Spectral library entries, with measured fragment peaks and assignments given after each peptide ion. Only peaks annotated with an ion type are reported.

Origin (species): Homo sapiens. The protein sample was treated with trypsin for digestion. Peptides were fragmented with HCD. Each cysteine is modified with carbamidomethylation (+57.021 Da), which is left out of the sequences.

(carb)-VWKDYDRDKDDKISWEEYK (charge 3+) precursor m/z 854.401
129.102 83.7 = y(1)-H2O
130.086 15.0 = y(1)-NH3
136.075 24.2 = imm Y
143.080 7.0 = b(1)
147.112 41.1 = y(1)
159.091 100.0 = imm W
244.128 7.7 = KD internal
274.117 12.0 = SW internal
292.164 7.4 = y(2)-H2O
310.174 67.4 = y(2)
315.180 14.1 = WK internal
421.205 16.4 = y(3)-H2O
439.215 17.0 = y(3)
532.199 8.5 = SWEE internal
568.260 20.9 = y(4)
754.338 13.9 = y(5)
807.042 14.3 = y(18)³⁺
807.374 26.7 = y(18)³⁺ isotope
841.368 49.9 = y(6)
848.727 10.6 = p-NH3³⁺
851.908 7.8 = b(13)-H2O²⁺
856.410 7.7 = y(13)²⁺
856.914 11.1 = y(13)²⁺ isotope
860.911 7.7 = b(13)²⁺
954.450 22.2 = y(7)
995.460 18.9 = y(15)²⁺
1043.964 15.0 = y(16)-H2O²⁺
1052.972 49.3 = y(16)²⁺
1082.546 14.7 = y(8)
1108.007 7.2 = y(17)-H2O²⁺
1117.018 24.6 = y(17)²⁺
1117.999 8.7 = b(17)-NH3²⁺
1197.570 14.6 = y(9)
1210.051 15.7 = y(18)²⁺
1312.592 7.2 = y(10)
Reliability: very high